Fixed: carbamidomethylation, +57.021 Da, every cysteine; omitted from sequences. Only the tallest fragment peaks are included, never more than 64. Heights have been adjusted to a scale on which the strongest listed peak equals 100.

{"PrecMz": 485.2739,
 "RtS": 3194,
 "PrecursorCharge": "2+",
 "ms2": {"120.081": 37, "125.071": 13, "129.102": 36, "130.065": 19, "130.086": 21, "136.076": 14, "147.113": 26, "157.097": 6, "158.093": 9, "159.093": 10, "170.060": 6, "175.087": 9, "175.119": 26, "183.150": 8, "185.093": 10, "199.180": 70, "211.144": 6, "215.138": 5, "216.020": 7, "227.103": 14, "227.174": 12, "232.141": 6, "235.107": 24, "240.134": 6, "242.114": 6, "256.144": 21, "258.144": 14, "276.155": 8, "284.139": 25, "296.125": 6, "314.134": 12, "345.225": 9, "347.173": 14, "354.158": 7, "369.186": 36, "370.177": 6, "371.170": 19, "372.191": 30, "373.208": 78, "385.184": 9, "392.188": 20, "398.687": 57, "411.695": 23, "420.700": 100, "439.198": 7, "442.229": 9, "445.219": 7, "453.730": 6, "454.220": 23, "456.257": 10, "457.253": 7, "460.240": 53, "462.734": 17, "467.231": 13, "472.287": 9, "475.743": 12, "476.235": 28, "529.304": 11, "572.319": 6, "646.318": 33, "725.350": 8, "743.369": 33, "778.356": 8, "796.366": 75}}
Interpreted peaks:
147.113: y1
276.155: y2
373.208: y3
460.240: y4
646.318: y5
743.369: y6
372.191: y6²⁺
227.174: b2
129.102: y1-H2O
130.086: y1-NH3
258.144: y2-H2O
442.229: y4-H2O
199.180: a2
296.125: SPE-H2O internal
314.134: SPE internal
371.170: PWS internal
159.093: imm(W)
Peptide call: LLPWSPEK 0.99
Calculated mass: 968.5331 Da
Precursor mass error: +0.1 ppm
Intensity explained: 37%
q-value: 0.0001
Precursor neutral mass: 968.533 Da
Order not shown by the fragments: none

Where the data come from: The sample originates from Mus musculus. Sample details: material: prostate; treatment: untreated; time: 8 weeks. Proteins were digested with trypsin. Setup: Q Exactive, HCD.